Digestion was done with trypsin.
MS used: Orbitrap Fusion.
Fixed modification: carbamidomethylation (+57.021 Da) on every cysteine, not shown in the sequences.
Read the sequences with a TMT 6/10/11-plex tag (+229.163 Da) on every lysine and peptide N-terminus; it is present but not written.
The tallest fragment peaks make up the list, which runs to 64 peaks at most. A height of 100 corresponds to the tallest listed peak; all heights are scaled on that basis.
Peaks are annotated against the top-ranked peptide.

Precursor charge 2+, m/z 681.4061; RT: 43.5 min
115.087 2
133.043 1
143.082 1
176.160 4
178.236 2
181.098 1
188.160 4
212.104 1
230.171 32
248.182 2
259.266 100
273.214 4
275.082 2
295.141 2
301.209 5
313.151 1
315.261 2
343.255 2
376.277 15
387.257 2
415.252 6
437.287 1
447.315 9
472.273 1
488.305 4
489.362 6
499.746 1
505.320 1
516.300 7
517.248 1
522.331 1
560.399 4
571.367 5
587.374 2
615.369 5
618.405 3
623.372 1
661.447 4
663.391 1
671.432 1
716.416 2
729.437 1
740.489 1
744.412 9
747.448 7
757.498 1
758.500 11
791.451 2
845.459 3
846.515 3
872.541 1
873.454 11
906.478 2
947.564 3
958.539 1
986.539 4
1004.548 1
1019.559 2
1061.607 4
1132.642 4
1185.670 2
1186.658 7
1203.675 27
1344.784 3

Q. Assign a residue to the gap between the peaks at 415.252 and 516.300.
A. Peak-to-peak difference 101.048; matches threonine (T), residue mass 101.048.

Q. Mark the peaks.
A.
  230.171 intact tag
  273.214 a1
  301.209 b1
  376.277 y1
  387.257 a2
  415.252 b2
  488.305 a3
  489.362 y2
  516.300 b3
  587.374 a4
  615.369 b4
  618.405 y3
  716.416 a5
  729.437 y4-H2O
  744.412 b5
  747.448 y4
  845.459 a6
  846.515 y5
  873.454 b6
  947.564 y6
  958.539 a7
  986.539 b7
  1061.607 y7

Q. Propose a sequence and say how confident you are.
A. ANTVEELK [99%]
Probable second peptide in the scan: ILDQSAEK, charge 2, m/z 681.41; its peaks: y2 505.320, b3 571.367, y4 663.391, y5 791.451, y6 906.478, y7 1019.559